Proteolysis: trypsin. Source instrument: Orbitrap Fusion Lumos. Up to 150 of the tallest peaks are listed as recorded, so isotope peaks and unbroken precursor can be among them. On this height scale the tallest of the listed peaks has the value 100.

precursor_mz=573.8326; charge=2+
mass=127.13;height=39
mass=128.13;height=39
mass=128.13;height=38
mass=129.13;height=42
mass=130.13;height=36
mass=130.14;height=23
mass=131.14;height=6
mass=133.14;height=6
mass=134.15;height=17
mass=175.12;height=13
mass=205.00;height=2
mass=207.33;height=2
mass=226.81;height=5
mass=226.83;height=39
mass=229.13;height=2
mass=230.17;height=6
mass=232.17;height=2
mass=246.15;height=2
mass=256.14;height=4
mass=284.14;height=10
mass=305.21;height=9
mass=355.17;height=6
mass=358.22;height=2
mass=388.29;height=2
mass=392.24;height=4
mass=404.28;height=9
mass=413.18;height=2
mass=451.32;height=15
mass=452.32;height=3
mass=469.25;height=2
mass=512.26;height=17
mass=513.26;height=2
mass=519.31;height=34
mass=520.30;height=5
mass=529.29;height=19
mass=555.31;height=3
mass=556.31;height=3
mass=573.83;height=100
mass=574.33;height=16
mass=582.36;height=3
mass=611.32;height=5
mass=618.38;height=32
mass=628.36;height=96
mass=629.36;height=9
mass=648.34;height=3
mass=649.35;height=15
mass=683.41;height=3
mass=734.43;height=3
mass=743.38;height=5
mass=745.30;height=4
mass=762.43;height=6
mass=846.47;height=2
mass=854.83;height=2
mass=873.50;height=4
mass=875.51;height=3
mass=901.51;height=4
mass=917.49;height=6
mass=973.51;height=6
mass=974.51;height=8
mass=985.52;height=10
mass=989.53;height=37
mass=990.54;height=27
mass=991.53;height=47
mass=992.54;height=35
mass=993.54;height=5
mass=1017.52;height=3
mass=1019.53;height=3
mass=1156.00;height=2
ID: (+304.21)-VDVPWAR
Chance of being right: 98%
Modified residues: a TMTpro tag on the N-terminus | Precursor mass error: -1.0 ppm | Precursor neutral mass: 1145.651 Da
Assigned peaks:
175.12,y1
246.15,y2
529.29,y4
628.36,y5
743.38,y6
404.28,b1
519.31,b2
618.38,b3
901.51,b5
229.13,y2-NH3
512.26,y4-NH3
611.32,y5-NH3
573.83,p++
256.14,PW-CO internal
284.14,PW internal
355.17,PWA internal
305.21,tag ion
127.13,reporter
128.13,reporter
128.13,reporter
129.13,reporter
130.13,reporter
130.14,reporter
131.14,reporter
133.14,reporter
134.15,reporter
513.26,y4-NH3 isotope
574.33,p++ isotope
629.36,y5 isotope
Likely interfering peptide: (+304.21)-SQEIIYTMK(+304.21) (3+, m/z 574.33): y1 451.32, b2 520.30, y2 582.36, b3 649.35, y3 683.41, b4 762.43, y4 846.47, b5 875.51